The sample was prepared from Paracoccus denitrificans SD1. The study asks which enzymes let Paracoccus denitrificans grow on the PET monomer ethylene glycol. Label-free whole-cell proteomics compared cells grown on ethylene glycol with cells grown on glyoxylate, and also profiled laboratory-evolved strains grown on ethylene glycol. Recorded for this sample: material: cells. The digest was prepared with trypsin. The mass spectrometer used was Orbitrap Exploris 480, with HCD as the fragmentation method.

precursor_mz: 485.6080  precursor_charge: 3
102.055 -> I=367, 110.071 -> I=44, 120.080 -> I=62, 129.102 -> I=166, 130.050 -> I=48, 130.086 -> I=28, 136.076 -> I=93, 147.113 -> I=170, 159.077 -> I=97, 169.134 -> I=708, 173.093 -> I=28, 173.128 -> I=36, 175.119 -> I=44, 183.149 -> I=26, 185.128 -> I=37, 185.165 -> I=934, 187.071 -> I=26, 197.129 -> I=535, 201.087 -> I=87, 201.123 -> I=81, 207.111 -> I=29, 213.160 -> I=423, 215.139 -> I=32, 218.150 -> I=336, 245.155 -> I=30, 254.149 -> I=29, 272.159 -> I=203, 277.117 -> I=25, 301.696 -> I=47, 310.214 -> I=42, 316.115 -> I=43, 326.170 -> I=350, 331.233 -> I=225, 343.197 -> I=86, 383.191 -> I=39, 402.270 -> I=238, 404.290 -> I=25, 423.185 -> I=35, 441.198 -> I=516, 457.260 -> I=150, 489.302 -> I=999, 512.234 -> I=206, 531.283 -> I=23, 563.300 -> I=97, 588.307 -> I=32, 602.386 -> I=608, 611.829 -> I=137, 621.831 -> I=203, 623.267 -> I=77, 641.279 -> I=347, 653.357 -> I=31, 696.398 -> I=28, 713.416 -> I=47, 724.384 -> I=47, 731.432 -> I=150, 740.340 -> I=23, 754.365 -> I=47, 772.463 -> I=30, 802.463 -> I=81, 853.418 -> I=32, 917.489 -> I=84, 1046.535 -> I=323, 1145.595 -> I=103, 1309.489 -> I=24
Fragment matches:
ion	m/z
y1	147.113
y2	218.150
y3	331.233
y4	402.270
y5	489.302
y5²⁺	245.155
y6	602.386
y6²⁺	301.696
y7	731.432
y8	802.463
y9	917.489
y10	1046.535
y11	1145.595
y12²⁺	621.831
b2	213.160
b3	310.214
b7	724.384
y1-H2O	129.102
y1-NH3	130.086
y2-NH3	201.123
y7-H2O	713.416
a2	185.165
internal SA	159.077
internal PV-CO	169.134
internal AE-CO	173.093
internal AL	185.128
internal DA	187.071
internal PV	197.129
internal AE	201.087
internal ISA-H2O	254.149
internal ISA	272.159
internal EDA	316.115
internal PVE	326.170
internal SALA	343.197
internal PVED	441.198
internal PVEDA	512.234
internal PVEDAE	641.279
E immonium	102.055
Rank 1: VLPVEDAEISALAK (firm)
PTMs: none
Mass error: -0.4 ppm
Backbone bonds with an ion: 12 of 13
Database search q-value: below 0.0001
Order not fixed by the main ion series: V1-L2